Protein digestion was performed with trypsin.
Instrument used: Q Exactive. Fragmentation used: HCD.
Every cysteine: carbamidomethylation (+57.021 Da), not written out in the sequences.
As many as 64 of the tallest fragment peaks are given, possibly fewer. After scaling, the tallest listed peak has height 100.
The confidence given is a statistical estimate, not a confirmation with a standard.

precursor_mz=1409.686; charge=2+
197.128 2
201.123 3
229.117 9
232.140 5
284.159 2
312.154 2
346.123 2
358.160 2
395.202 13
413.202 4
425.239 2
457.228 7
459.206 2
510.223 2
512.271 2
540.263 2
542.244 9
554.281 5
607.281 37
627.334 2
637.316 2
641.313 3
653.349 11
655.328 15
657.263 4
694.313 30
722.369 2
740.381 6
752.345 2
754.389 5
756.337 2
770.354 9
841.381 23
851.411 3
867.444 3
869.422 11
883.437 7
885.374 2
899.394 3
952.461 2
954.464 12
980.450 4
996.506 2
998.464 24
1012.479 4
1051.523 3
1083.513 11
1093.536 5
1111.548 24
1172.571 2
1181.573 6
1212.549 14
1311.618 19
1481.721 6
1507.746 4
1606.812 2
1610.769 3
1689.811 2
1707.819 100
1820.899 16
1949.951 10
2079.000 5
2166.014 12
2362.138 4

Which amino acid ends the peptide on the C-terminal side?
Arginine, symbol R.

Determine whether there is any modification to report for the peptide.
No modifications to list.

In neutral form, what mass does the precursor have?
Subtract 1.00728 from the m/z and multiply the result by 2: 2817.357 Da.

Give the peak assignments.
197.128 (int(PV)) | 201.123 (a2) | 229.117 (b2) | 232.140 (y2) | 284.159 (int(PVS)) | 312.154 (int(DPV)) | 346.123 (int(SEE)) | 358.160 (int(ELD)) | 395.202 (y3) | 413.202 (int(PVSE)) | 425.239 (int(LDPV)) | 457.228 (b4) | 459.206 (int(SEEL)) | 542.244 (int(PVSEE)) | 554.281 (b5) | 607.281 (y5) | 653.349 (b6) | 655.328 (int(PVSEEL)) | 694.313 (y6) | 722.369 (b7-18) | 740.381 (b7) | 841.381 (y7) | 851.411 (b8-18) | 869.422 (b8) | 954.464 (y8) | 980.450 (b9-18) | 998.464 (b9) | 1083.513 (y9) | 1093.536 (b10-18) | 1111.548 (b10) | 1172.571 (y21-18(2+)) | 1181.573 (y21(2+)) | 1212.549 (y10) | 1311.618 (y11) | 1481.721 (y13) | 1507.746 (b14) | 1606.812 (b15) | 1610.769 (y14) | 1689.811 (y15-18) | 1707.819 (y15) | 1820.899 (y16) | 1949.951 (y17) | 2079.000 (y18) | 2166.014 (y19) | 2362.138 (y21)

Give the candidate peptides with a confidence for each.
{"VELDPVSEELPEAVVEEIFSPDYGR": 0.99}